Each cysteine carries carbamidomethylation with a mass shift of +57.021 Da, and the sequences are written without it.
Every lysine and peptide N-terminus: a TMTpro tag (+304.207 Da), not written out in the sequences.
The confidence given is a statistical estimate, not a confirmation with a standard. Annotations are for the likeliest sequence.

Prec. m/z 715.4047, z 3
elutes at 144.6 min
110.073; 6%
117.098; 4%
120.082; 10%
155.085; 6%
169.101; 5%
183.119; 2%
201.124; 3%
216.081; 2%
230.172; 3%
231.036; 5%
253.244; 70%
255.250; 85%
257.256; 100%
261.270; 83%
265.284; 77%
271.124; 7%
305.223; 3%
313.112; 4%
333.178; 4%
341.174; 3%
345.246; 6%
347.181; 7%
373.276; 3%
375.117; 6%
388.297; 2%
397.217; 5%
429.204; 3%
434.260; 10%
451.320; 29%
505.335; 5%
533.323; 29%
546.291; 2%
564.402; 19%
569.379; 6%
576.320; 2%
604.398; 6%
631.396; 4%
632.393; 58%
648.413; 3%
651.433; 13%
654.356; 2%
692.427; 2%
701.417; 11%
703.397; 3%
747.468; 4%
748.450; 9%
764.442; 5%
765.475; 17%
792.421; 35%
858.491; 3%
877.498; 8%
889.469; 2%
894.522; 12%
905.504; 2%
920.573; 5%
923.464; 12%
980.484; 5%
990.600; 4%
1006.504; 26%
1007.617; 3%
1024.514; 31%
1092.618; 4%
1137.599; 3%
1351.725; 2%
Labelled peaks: 434.26 b1, 451.32 y1, 505.34 a2, 533.32 b2, 564.40 y2, 604.40 a3, 632.39 b3, 651.43 y3, 747.47 y4-H2O, 748.45 y4-NH3, 765.48 y4, 792.42 b4, 877.50 y5-NH3, 894.52 y5, 923.46 b5, 1006.50 b6-H2O, 1007.62 y6, 1024.51 b6, 1137.60 b7
Top hit: EVVCMTLLENSIK
Match probability: 99%
Lower-ranked matches: nothing close
Calculated monoisotopic mass: 2143.1878 Da
Share of listed intensity explained: 36%
From protein: Endonuclease/exonuclease/phosphatase family domain-containing protein 1 (Eepd1, G3HTJ3)
Position in protein: 283-295

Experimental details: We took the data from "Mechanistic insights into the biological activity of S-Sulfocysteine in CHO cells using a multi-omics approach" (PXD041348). Taxon: Cricetulus griseus. Experimental condition: run type: fraction series; strain: CHO-K1 GS; material: cells; extract: tryptic peptides, high pH reversed-phase fraction; fraction: fraction 3. Proteolysis was carried out with trypsin. MS instrument: timsTOF Pro.